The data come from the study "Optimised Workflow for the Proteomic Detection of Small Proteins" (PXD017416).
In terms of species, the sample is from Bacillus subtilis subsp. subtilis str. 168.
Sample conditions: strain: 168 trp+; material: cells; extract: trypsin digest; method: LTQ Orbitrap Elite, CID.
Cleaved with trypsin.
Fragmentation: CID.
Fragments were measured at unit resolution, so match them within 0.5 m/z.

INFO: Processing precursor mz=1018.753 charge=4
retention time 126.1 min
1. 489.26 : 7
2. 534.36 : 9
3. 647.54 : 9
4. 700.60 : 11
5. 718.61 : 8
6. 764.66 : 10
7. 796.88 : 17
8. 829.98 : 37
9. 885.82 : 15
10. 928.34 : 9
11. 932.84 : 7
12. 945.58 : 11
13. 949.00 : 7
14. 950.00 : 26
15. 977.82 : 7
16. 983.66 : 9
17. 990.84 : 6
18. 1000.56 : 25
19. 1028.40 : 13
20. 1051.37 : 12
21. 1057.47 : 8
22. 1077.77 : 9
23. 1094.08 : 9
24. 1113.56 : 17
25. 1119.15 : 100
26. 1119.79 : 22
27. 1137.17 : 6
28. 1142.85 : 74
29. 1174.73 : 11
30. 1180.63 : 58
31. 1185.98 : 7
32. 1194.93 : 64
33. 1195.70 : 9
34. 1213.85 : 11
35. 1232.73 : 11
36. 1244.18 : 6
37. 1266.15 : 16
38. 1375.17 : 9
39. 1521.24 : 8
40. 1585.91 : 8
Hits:
- LYTGVLAGEQEYNFVPHVTVGQNLSDDEHSDVLGQLK (prob. 90%)
Modifications: none
Matched intensity: 66%
Bonds covered: 11 of 36
Measured neutral mass: 4070.983 Da
Ions assigned: b5 534.36, b6 647.54, b7 718.61, y21^3 764.66, y22^3 796.88, y23^3 829.98, y17^2 928.34, y18^2 977.82, b18-18^2 1000.56, y19^2 1028.40, y20^2 1077.77, y30^3 1119.15, y31^3 1142.85, y32^3 1180.63, y22^2 1194.93, y23^2 1244.18, y25^2 1375.17, b14 1585.91